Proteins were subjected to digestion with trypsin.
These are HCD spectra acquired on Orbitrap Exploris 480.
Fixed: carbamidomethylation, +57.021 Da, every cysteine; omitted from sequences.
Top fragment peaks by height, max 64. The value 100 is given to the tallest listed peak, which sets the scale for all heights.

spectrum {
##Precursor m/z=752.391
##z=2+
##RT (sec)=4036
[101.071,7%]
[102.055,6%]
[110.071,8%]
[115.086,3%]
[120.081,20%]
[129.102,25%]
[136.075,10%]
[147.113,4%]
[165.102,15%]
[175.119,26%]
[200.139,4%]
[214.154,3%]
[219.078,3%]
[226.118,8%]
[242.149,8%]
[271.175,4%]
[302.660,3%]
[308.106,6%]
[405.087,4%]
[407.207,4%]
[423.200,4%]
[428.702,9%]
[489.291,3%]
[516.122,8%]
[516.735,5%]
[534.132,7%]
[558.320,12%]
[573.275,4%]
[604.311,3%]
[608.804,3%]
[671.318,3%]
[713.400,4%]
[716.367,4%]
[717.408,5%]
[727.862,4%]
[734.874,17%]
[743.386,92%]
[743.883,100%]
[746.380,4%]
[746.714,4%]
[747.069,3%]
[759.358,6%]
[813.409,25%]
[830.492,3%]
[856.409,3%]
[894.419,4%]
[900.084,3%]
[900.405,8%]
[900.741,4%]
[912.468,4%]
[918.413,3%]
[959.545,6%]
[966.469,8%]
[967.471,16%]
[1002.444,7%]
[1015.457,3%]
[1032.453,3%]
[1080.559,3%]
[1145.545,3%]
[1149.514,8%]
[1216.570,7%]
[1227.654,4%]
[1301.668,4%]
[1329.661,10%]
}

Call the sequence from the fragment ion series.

The uncharged mass of the precursor at m/z 752.391 (2+) is 1502.767 Da.

Reading the y ions from the C-terminus, with water plus a proton (19.018) as the start:
y1 175.119: +156.101 = R
y ion 717.408: +542.289 = an unassigned stretch
y ion 830.492: +113.084 = L/I
y ion 959.545: +129.053 = E
Remainder from the last y ion to MH+: 544.23 = an unassigned stretch

Beginning at a proton (1.007), read the b ions from the N-terminus:
b ion 918.413: +917.406 = an unassigned stretch
b ion 1032.453: +114.040 = N
b ion 1145.545: +113.092 = L/I
b ion 1216.570: +71.025 = A
b ion 1329.661: +113.091 = L/I
Whole peptide (MH+, less water) minus the last b ion: 156.10 = R

The complement of y 717.408 lies 131.04 from b 918.413: M

Result: (544.23 Da)ELMNLALR, incomplete where a mass is shown. Each L may be isoleucine.

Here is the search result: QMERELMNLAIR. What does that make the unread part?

The gap of 544.23 is QMER, calculated 544.243.
Total: 1502.770 Da calculated, 1502.767 Da from the precursor.

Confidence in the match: firm, 99%
Peak annotations: y1 = 175.119, y6 = 717.408, y7 = 830.492, y8 = 959.545, y9++ = 558.320, b7 = 918.413, b8 = 1032.453, b8++ = 516.735, b9 = 1145.545, b9++ = 573.275, b10 = 1216.570, b11 = 1329.661, y2-NH3 = 271.175, y10-NH3 = 1227.654, b7-H2O = 900.405, a1 = 101.071, a11 = 1301.668, precursor-H2O++ = 743.386, precursor-NH3++ = 743.883, imm E = 102.055